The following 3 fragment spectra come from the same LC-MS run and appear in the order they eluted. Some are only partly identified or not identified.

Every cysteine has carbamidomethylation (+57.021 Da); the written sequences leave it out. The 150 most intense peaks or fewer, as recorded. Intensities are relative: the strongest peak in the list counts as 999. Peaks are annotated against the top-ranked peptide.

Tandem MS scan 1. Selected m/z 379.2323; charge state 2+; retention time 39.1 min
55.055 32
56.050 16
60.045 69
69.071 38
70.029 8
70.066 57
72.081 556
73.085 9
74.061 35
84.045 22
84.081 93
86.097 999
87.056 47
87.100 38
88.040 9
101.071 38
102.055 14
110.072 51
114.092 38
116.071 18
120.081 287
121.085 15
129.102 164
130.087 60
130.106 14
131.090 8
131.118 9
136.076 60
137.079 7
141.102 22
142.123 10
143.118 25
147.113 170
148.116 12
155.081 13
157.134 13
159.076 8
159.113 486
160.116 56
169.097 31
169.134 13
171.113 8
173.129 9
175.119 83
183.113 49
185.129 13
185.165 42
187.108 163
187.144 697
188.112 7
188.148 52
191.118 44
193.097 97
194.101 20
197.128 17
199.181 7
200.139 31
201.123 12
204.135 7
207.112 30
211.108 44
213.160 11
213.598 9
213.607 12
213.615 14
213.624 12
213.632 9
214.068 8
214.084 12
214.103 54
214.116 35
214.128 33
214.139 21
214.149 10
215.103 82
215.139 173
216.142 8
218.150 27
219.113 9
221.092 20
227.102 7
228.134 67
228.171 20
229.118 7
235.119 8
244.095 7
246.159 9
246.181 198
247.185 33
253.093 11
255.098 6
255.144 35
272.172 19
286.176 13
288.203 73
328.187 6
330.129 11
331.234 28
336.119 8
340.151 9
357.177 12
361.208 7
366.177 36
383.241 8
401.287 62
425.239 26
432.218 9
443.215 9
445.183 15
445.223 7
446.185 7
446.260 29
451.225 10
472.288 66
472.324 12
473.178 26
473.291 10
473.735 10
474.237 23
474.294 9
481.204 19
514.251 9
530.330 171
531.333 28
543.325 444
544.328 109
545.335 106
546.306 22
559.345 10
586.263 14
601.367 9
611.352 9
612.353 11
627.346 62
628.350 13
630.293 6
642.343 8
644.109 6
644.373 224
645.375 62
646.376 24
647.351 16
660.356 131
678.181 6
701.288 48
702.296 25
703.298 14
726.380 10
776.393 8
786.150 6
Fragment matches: no assignments
Assignment: none found
Observed mass: 756.450 Da

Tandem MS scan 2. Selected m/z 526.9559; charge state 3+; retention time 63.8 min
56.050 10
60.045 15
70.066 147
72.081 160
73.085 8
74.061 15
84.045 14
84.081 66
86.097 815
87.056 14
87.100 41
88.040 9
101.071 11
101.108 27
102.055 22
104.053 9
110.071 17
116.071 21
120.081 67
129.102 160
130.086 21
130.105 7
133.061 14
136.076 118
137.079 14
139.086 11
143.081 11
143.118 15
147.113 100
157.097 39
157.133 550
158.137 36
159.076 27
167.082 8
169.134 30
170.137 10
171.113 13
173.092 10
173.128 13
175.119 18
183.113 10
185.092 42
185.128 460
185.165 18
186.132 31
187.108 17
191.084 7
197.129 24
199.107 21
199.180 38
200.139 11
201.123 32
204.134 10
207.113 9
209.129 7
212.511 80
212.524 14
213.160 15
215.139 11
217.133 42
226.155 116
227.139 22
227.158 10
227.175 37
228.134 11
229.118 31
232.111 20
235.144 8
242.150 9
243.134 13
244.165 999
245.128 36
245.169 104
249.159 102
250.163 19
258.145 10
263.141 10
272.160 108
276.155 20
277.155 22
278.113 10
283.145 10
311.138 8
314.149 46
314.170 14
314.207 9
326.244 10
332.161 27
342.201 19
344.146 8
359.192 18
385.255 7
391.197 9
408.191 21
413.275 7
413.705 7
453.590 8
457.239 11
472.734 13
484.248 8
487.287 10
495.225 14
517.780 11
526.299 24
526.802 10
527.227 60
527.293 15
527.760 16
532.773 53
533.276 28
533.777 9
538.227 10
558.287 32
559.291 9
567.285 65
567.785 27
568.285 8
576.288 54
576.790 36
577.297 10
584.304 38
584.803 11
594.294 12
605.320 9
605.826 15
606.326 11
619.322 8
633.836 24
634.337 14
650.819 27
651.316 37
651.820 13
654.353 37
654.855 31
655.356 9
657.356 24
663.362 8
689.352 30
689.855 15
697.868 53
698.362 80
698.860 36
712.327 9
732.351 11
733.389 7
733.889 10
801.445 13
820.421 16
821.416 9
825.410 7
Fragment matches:
- 147.113: y1
- 74.061: y1^2
- 244.165: y2
- 359.192: y3
- 487.287: y4
- 801.445: y7
- 605.826: y10^2
- 654.353: y11^2
- 697.868: y12^2
- 733.389: y13^2
- 185.128: b2
- 272.160: b3
- 129.102: y1-H2O
- 130.086: y1-NH3
- 226.155: y2-H2O
- 227.139: y2-NH3
- 235.144: y4-H2O^2
- 689.352: y12-NH3^2
- 157.133: a2
- 157.097: internal SP-CO
- 159.076: internal AS
- 167.082: internal SP-H2O
- 173.128: internal VT-CO
- 183.113: internal VT-H2O
- 185.092: internal SP
- 201.123: internal VT
- 217.133: internal PF-CO
- 245.128: internal PF
- 263.141: internal YV
- 283.145: internal FY-CO
- 311.138: internal FY
- 314.149: internal SPF-H2O
- 332.161: internal SPF
- 408.191: internal PFY
- 457.239: internal NVKD
- 495.225: internal SPFY
- 60.045: imm(S)
- 70.066: imm(P)
- 72.081: imm(V)
- 84.081: imm(K-NH3)
- 86.097: imm(L/I)
- 87.056: imm(N)
- 88.040: imm(D)
- 101.108: imm(K)
- 120.081: imm(F)
- 136.076: imm(Y)
- 73.085: imm(V) M+1
- 87.100: imm(L/I) M+1
- 130.105: y1-H2O M+1
- 137.079: imm(Y) M+1
- 158.137: a2 M+1
- 186.132: b2 M+1
- 227.158: y2-H2O M+1
- 245.169: y2 M+1
- 606.326: y10^2 M+1
- 654.855: y11^2 M+1
- 655.356: y11^2 M+2
- 689.855: y12-NH3^2 M+1
- 733.889: y13^2 M+1
Assignment: LASPFYVTNVKDPK 0.99
Theoretical neutral mass: 1577.8453 Da
Precursor error: +0.3 ppm
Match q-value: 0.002
Observed mass: 1577.846 Da

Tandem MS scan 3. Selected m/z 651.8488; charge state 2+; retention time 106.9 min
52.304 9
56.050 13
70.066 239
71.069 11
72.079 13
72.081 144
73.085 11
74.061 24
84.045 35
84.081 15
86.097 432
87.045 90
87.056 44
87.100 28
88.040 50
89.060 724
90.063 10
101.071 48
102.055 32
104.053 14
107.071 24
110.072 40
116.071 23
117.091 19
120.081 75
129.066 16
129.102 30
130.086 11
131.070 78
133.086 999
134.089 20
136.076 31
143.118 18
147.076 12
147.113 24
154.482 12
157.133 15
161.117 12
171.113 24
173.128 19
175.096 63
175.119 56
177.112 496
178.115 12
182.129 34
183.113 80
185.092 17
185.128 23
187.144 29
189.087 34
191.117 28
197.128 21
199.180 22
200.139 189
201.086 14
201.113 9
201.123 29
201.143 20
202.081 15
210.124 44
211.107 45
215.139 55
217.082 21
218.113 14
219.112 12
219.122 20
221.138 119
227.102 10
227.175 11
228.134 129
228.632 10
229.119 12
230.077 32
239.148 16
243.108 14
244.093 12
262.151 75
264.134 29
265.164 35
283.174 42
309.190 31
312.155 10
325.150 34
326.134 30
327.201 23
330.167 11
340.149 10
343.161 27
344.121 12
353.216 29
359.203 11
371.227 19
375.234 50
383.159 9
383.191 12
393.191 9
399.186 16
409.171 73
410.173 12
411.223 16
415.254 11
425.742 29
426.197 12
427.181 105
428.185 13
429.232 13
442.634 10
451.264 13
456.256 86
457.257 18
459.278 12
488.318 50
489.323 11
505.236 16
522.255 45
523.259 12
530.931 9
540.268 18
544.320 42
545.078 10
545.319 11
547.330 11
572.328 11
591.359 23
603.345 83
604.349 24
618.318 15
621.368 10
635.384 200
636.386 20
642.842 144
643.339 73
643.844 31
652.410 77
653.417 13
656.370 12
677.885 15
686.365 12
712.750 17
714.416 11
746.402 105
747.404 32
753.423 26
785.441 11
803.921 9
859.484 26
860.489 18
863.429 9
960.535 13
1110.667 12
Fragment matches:
- 175.119: y1
- 262.151: y2
- 375.234: y3
- 488.318: y4
- 603.345: y5
- 746.402: y6
- 859.484: y7
- 960.535: y8
- 228.134: b2
- 343.161: b3
- 210.124: b2-H2O
- 211.107: b2-NH3
- 325.150: b3-H2O
- 326.134: b3-NH3
- 426.197: b4-H2O
- 427.181: b4-NH3
- 540.268: b5-NH3
- 101.071: a1
- 200.139: a2
- 642.842: precursor-H2O^2
- 312.155: internal DTL-H2O
- 330.167: internal DTL
- 429.232: internal VDTL
- 72.081: imm(V)
- 74.061: imm(T)
- 84.045: imm(Q-NH3)
- 86.097: imm(L/I)
- 88.040: imm(D)
- 73.085: imm(V) M+1
- 87.100: imm(L/I) M+1
- 428.185: b4-NH3 M+1
- 489.323: y4 M+1
- 604.349: y5 M+1
- 643.339: precursor-H2O^2 M+1
- 643.844: precursor-H2O^2 M+2
- 747.404: y6 M+1
- 860.489: y7 M+1
Assignment: QVDTLE(+14.02)DLLSR 0.90
Theoretical neutral mass: 1301.6827 Da
Precursor error: +0.3 ppm
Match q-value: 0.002
Observed mass: 1301.683 Da

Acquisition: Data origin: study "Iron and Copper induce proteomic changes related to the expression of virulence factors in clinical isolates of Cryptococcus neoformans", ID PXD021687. Sample: Cryptococcus neoformans VNI. Sample conditions: strain: clinical isolate 2807 (VNI); material: cytoplasmic protein extract of yeast cells; medium: minimal medium. The sample was digested using trypsin. The peptides were measured on Q Exactive HF.